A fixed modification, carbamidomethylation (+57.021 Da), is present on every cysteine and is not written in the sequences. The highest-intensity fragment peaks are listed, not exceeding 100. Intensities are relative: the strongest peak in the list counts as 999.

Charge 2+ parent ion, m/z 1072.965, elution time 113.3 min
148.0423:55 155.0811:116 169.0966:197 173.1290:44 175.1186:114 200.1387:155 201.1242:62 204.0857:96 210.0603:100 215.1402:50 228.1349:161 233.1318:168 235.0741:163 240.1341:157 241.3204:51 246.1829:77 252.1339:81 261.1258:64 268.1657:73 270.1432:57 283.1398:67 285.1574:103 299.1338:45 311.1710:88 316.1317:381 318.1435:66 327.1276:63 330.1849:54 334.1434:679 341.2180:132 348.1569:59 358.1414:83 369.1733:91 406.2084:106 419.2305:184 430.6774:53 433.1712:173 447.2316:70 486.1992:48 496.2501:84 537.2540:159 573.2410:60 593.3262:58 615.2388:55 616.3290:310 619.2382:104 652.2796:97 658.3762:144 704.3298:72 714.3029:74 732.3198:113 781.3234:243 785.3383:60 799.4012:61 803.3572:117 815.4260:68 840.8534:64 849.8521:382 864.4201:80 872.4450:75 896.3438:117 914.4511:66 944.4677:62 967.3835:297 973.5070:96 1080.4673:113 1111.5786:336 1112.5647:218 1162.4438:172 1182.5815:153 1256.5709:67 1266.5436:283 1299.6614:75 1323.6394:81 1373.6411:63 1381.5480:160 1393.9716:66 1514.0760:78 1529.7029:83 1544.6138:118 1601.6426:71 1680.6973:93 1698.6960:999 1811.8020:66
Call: VSM[+15.9949]IPGYDGEIADEDMCVK
P(correct): 0.99
Mods: oxidation on M3
Elemental formula: C89H141N21O34S3
Monoisotopic mass: 2143.9112 Da
Share of listed intensity explained: 55%
Protein match: Propionyl-CoA carboxylase alpha chain, mitochondrial (pcca-1, Q19842)
Protein positions: 175-193
Peak labels: 246.18 y2, 406.21 y3, 537.25 y4, 652.28 y5, 781.32 y6, 896.34 y7, 967.38 y8, 1080.47 y9, 1266.54 y11, 1381.55 y12, 1544.61 y13, 1601.64 y14, 1698.70 y15, 849.85 y15++, 1811.80 y16, 334.14 b3, 447.23 b4, 1680.70 y15-H2O, 840.85 y15-H2O++, 169.10 b2-H2O, 270.14 b3-CH4SO, 316.13 b3-H2O, 419.23 a4, 155.08 int. PG, 233.13 int. M[+15.9949]I-CO, 235.07 int. SM[+15.9949], 261.13 int. M[+15.9949]I, 268.17 int. IPG, 318.14 int. PGY, 348.16 int. SM[+15.9949]I, 433.17 int. PGYD, 619.24 int. PGYDGE

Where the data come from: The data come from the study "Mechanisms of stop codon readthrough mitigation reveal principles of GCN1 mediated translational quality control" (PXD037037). The study covers Caenorhabditis elegans and Homo sapiens. The sample was digested using trypsin. Acquisition: HCD on Q Exactive HF.